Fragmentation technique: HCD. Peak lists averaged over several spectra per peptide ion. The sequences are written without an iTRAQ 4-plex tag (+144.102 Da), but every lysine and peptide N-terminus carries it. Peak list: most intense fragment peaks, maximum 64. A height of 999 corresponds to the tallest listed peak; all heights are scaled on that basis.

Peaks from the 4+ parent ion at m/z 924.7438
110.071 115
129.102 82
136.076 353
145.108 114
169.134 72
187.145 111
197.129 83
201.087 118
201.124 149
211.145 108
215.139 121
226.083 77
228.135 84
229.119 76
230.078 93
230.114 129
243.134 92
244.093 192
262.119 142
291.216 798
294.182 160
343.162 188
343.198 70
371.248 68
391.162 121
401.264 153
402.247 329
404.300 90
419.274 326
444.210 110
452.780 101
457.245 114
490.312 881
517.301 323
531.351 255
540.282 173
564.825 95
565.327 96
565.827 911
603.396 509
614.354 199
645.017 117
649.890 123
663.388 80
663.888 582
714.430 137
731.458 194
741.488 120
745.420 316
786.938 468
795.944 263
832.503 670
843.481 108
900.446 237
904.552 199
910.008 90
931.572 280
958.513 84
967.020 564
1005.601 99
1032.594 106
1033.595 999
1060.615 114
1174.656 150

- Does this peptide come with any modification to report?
  No, nothing to report.

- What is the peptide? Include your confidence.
  NKPLYEPPVYTLNDIEAEFNEVTQLAQK, probability 99%

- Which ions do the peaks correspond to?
  136.076 Y immonium, 145.108 cleaved tag, 169.134 int(PV-CO), 187.145 int(TL-CO), 197.129 int(PV), 201.087 int(EA), 201.124 int(VT), 211.145 int(PL), 215.139 int(TL), 226.083 int(NE-H2O), 228.135 int(LN), 229.119 int(DI), 230.078 int(ND), 230.114 int(TQ), 243.134 int(IE), 244.093 int(NE), 262.119 int(FN), 291.216 y1, 294.182 int(PPV), 343.162 int(LND), 343.198 int(TQL), 371.248 b4^2+, 391.162 int(EFN), 401.264 y2-H2O, 402.247 y2-NH3, 419.274 y2, 444.210 int(TLND), 452.780 b5^2+, 457.245 int(PPVY), 490.312 y3, 517.301 b6^2+, 531.351 b2, 565.827 b7^2+, 603.396 y4, 614.354 b8^2+, 663.888 b9^2+, 714.430 y5-NH3, 731.458 y5, 741.488 b4, 745.420 b10^2+, 786.938 b11-H2O^2+, 795.944 b11^2+, 832.503 y6, 843.481 b12-H2O^2+, 904.552 b5, 931.572 y7, 958.513 b14-NH3^2+, 967.020 b14^2+, 1005.601 a6, 1033.595 b6, 1060.615 y8, 1174.656 y9